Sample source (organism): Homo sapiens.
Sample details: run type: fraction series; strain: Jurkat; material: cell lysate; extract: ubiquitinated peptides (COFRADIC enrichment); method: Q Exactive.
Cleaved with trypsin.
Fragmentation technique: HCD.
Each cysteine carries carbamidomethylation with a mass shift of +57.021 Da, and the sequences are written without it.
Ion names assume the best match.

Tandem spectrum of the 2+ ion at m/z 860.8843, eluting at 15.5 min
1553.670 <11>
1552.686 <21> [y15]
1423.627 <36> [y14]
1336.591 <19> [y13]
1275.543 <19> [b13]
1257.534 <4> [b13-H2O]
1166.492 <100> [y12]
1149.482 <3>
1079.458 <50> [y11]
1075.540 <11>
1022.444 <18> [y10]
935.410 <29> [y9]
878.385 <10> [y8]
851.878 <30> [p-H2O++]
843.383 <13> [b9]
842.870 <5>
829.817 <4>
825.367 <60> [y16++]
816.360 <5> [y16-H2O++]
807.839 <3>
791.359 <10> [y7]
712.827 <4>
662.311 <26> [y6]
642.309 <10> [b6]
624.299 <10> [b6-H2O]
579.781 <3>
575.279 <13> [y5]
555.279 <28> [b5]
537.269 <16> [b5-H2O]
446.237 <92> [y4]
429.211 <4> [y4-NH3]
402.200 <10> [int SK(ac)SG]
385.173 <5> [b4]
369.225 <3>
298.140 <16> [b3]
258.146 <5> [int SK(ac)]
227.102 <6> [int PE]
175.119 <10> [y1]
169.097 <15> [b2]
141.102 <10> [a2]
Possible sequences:
  APESK(ac)SGSGSESEPSSR: 0.99
Elemental formula: C67H109N21O32 | Monoisotopic mass: 1719.7548 Da | Precursor mass error: -0.4 ppm | Matched intensity: 93% | Backbone bonds with an ion: 14 of 16 | Organism: Homo sapiens